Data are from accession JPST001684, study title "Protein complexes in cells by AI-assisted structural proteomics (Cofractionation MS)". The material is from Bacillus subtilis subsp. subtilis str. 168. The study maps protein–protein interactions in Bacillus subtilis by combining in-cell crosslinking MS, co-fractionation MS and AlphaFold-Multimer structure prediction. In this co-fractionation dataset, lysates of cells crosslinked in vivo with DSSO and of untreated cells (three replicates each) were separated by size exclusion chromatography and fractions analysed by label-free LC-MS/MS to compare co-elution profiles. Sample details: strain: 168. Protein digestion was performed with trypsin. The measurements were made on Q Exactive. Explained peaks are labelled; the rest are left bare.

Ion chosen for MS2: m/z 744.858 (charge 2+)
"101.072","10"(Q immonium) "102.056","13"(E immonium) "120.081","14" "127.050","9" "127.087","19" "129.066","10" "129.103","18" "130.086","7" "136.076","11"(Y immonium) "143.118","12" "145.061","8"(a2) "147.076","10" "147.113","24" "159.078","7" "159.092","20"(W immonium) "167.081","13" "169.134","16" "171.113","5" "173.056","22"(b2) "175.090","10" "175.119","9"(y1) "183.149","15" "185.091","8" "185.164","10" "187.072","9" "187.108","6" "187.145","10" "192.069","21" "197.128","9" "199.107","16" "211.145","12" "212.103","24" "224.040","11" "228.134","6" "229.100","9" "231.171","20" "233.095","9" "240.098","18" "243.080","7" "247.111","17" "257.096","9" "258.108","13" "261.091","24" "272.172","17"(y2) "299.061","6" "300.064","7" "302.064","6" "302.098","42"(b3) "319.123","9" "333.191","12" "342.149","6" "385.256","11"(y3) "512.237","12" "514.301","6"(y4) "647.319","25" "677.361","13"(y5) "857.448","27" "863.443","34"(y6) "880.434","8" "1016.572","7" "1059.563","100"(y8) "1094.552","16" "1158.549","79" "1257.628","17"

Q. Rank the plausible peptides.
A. GDEQPVWYELPR
Match confidence: 0.99

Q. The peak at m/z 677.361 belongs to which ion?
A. At m/z 677.361 the ion is y5, which denotes the last 5 residues (YELPR), charge 1+.

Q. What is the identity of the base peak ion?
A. The signal at m/z 1059.563 corresponds to y8, namely the last 8 residues (PVWYELPR), charge 1+.

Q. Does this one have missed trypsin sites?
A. No.